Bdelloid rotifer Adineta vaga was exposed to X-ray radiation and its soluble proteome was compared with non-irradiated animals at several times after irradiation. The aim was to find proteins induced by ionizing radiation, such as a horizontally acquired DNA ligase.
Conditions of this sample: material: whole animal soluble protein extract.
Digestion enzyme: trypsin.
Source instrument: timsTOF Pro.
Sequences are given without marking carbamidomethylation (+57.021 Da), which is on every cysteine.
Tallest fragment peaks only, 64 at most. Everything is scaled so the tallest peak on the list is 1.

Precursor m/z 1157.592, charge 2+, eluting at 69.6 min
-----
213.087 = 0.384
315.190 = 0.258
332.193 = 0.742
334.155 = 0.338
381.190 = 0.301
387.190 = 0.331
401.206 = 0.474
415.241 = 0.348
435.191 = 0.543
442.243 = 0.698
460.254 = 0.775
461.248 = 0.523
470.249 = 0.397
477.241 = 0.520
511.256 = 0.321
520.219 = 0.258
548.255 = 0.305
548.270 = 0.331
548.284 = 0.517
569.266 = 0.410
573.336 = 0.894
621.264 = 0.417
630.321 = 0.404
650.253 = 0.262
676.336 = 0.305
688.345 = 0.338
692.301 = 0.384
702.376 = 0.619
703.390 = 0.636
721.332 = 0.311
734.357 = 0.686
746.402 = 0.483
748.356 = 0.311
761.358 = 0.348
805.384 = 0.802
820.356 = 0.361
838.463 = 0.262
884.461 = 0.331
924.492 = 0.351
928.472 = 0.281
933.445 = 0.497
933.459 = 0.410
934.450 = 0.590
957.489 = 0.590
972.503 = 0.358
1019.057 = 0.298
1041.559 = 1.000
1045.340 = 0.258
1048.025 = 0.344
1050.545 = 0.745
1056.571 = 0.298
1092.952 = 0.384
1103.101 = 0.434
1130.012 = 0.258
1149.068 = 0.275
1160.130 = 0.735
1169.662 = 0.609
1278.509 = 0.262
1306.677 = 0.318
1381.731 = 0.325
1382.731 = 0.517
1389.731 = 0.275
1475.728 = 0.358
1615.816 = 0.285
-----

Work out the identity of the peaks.
1041.559 [y9], 573.336 [y5], 805.384 [b7], 460.254 [y4], 332.193 [y3], 442.243 [y4-H2O], 734.357 [b6], 702.376 [y6], 1169.662 [y10], 934.450 [b8 M+1], 957.489 [y16²⁺], 1382.731 [y12 M+1], 933.445 [b8], 746.402 [y13-H2O²⁺], 401.206 [b4], 548.270 [b5], 1381.731 [y12], 1149.068 [parent-NH3²⁺], 520.219 [internal-DFWA]

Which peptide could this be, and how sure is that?
ALTDFWAQPDKPEIEIQQGK
Confidence in the match: 99%
Alternative assignments: nothing close

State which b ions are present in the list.
b4, b5, b6, b7 and b8.